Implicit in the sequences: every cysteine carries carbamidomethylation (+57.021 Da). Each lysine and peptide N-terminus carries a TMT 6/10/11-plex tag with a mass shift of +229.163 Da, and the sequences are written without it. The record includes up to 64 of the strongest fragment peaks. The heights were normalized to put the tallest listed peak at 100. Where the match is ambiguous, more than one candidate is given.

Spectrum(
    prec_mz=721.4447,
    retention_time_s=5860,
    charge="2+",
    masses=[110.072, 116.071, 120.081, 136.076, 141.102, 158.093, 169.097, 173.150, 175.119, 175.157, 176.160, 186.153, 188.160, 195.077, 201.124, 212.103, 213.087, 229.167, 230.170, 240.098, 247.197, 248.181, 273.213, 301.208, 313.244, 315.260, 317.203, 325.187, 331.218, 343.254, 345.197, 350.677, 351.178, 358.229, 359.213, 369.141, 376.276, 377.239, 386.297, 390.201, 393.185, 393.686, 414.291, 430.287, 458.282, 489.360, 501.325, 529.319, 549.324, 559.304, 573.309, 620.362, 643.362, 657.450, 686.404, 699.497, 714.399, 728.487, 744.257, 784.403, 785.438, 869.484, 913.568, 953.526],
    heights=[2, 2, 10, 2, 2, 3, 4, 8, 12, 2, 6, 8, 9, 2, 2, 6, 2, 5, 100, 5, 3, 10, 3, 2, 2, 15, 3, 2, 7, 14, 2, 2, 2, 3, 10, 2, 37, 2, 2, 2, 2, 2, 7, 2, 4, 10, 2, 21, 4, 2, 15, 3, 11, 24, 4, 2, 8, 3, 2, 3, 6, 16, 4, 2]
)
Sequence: IADNAAPAIK
ID confidence: 0.99
PTMs: only the fixed ones; Calculated monoisotopic mass: 1440.8706 Da; Error: +2.9 ppm; Explained intensity: 57%; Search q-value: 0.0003
Fragment assignments: tag ion = 230.170; a1 = 315.260; b1 = 343.254; y1 = 376.276; a2 = 386.297; b2 = 414.291; y2 = 489.360; a3 = 501.325; b3 = 529.319; b4 = 643.362; y4 = 657.450; a5 = 686.404; b5 = 714.399; y5 = 728.487; b6 = 785.438; y7 = 913.568; b8 = 953.526

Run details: This one is from Emiliania huxleyi. Digestion of the proteins employed trypsin. Fragmentation by HCD; spectra measured on Q Exactive HF.